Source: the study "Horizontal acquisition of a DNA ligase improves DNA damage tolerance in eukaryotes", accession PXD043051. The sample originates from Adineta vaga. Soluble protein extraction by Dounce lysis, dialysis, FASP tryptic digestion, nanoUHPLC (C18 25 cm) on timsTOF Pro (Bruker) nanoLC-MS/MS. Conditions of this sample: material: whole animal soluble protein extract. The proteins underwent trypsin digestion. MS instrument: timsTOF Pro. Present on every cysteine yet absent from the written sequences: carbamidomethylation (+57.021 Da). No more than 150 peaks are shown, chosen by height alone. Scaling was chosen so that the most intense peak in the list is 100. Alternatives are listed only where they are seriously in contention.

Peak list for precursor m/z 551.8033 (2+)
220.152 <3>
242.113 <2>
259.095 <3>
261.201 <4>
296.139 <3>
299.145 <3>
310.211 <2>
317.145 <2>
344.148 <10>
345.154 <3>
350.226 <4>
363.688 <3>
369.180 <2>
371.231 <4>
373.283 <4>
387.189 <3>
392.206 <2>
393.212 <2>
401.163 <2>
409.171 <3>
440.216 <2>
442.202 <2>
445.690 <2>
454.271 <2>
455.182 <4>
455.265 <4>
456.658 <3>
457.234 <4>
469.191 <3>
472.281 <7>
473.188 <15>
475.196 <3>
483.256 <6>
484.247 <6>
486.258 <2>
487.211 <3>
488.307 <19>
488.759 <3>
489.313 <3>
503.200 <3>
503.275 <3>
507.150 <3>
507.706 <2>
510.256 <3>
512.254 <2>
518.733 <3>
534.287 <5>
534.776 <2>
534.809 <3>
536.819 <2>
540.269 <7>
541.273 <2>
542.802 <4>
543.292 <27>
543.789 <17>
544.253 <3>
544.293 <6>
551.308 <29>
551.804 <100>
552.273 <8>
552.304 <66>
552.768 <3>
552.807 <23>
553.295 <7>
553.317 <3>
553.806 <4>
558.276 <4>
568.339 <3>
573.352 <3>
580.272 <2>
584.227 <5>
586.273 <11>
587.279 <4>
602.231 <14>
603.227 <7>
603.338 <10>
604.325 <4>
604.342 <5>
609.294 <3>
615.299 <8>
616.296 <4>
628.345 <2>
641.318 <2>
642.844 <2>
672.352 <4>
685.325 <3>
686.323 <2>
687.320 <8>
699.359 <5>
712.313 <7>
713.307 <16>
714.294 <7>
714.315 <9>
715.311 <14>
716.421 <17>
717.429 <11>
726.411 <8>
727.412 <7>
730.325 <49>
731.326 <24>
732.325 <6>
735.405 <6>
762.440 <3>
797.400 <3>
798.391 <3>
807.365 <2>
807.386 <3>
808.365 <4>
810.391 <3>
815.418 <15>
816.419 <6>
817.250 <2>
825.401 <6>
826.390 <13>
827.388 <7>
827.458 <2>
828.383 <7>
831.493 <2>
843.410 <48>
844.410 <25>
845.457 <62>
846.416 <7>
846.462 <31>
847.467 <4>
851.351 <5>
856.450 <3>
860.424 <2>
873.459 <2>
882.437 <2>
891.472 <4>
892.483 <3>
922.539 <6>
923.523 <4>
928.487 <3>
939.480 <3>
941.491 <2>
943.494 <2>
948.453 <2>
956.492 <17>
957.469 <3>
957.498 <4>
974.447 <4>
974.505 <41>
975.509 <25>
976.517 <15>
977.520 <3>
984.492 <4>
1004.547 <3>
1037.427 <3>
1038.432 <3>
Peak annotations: 259.10: int EE; 299.15: b5-H2O²⁺; 344.15: int IDD; 345.15: int IDD+i; 369.18: b3-H2O; 373.28: y3; 387.19: b3; 473.19: int EIDD; 488.31: y4; 489.31: y4+i; 542.80: precursor-H2O²⁺; 543.29: precursor-NH3²⁺; 543.79: precursor-NH3²⁺+i; 544.29: precursor-NH3²⁺+2i; 551.80: precursor²⁺; 552.30: precursor²⁺+i; 552.81: precursor²⁺+2i; 603.34: y5; 604.34: y5+i; 615.30: b5; 712.31: b6-H2O; 713.31: b6-NH3; 714.32: b6-NH3+i; 716.42: y6; 717.43: y6+i; 730.33: b6; 731.33: b6+i; 732.33: b6+2i; 815.42: a7; 816.42: a7+i; 825.40: b7-H2O; 826.39: b7-NH3; 827.39: b7-NH3+i; 827.46: y7-H2O; 843.41: b7; 844.41: b7+i; 845.46: y7; 846.46: y7+i; 847.47: y7+2i; 939.48: b8-NH3; 956.49: b8; 957.47: y8-NH3; 957.50: b8+i; 974.51: y8; 975.51: y8+i; 976.52: y8+2i; 977.52: y8+3i
Putative peptide: KEEIDDIIK
Reliability: very strong, 99%
Alternative assignments: nothing close
Chemical formula: C48H83N11O18
Calculated mass: 1101.5918 Da
Share of listed intensity explained: 65%
Bonds covered: 8 of 8
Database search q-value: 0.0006
Precursor neutral mass: 1101.592 Da